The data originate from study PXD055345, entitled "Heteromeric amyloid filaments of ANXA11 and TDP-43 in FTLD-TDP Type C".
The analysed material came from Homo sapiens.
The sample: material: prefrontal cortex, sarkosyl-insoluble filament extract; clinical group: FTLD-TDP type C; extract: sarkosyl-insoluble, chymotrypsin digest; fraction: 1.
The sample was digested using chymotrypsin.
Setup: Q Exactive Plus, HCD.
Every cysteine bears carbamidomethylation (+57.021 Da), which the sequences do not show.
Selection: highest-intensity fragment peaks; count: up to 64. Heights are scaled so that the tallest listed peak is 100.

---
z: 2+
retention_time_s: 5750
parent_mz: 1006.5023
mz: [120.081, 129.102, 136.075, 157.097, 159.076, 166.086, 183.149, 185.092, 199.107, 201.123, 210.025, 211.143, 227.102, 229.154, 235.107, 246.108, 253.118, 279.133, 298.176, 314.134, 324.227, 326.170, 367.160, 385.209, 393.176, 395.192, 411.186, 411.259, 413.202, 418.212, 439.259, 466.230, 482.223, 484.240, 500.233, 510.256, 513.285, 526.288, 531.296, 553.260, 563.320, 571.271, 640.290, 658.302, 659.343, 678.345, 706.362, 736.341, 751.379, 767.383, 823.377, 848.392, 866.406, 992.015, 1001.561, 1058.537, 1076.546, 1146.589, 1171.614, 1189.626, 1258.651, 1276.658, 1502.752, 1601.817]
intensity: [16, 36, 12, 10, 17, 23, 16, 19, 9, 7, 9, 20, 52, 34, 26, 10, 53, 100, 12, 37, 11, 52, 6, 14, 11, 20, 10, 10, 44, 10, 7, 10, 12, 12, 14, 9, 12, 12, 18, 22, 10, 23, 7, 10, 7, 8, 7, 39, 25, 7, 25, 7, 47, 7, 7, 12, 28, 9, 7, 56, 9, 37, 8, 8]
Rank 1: GMKTIGYDPIISPEVSASF
Estimated probability: 99%
Molecular formula: C91H142N20O29S; Calculated mass: 2010.9972 Da; Mass error: -3.6 ppm; Bond coverage: 11 of 18; Measured neutral mass: 2010.990 Da; Order not fixed by the main ion series: G1-T4, G6-Y7, P9-I10, P13-E14, S16-A17
Labelled peaks:
immonium F 120.081
immonium Y 136.075
int SP-CO 157.097
int SA 159.076
y1 166.086
int PI-CO 183.149
int SP 185.092
int PE-CO 199.107
int IS 201.123
int PI 211.143
int PE 227.102
y2-H2O 235.107
int SAS 246.108
y2 253.118
int ISP 298.176
int SPE 314.134
int PII 324.227
int DPI 326.170
y4-H2O 393.176
y4 411.186
int PIIS 411.259
int SPEV 413.202
b4 418.212
int PEVSA 484.240
y5 510.256
b5-H2O 513.285
b5 531.296
int PEVSAS 571.271
y7 736.341
b7 751.379
y8 823.377
b8-H2O 848.392
b8 866.406
b10-H2O 1058.537
b10 1076.546
b11-H2O 1171.614
b11 1189.626
b12-H2O 1258.651
b12 1276.658
b14 1502.752
b15 1601.817